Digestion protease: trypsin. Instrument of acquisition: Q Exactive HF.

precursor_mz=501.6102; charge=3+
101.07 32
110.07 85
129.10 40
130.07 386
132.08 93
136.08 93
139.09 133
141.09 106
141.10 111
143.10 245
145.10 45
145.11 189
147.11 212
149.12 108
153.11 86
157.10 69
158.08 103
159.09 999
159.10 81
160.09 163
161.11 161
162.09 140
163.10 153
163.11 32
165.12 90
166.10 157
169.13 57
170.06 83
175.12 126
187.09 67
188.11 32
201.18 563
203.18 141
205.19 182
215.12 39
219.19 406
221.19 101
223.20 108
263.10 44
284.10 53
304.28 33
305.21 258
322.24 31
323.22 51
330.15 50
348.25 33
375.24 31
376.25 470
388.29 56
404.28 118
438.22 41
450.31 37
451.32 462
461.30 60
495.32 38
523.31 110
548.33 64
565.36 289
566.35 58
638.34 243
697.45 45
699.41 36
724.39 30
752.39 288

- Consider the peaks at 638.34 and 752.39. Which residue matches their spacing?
  That is a gap of 114.05, so it matches asparagine (N) (residue mass 114.04).

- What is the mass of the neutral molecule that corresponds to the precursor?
  1501.809 Da, where the mass equals 3 times (m/z − 1.00728).

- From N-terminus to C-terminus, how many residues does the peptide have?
  Length: 7 residues.

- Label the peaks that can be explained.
  451.32 [y1 +K(itraq8)]; 565.36 [y2 +N]; 376.25 [b1 +(itraq8)-A]; 523.31 [b2 +F]; 638.34 [b3 +D]; 752.39 [b4 +N]; 548.33 [y2-NH3]; 348.25 [a1]; 495.32 [a2]; 724.39 [a4]; 159.09 [immonium W]; 305.21 [whole tag]

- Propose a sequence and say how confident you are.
  (itraq8)-AFDNWNK(itraq8)
Posterior probability: 98%
Other candidates: none found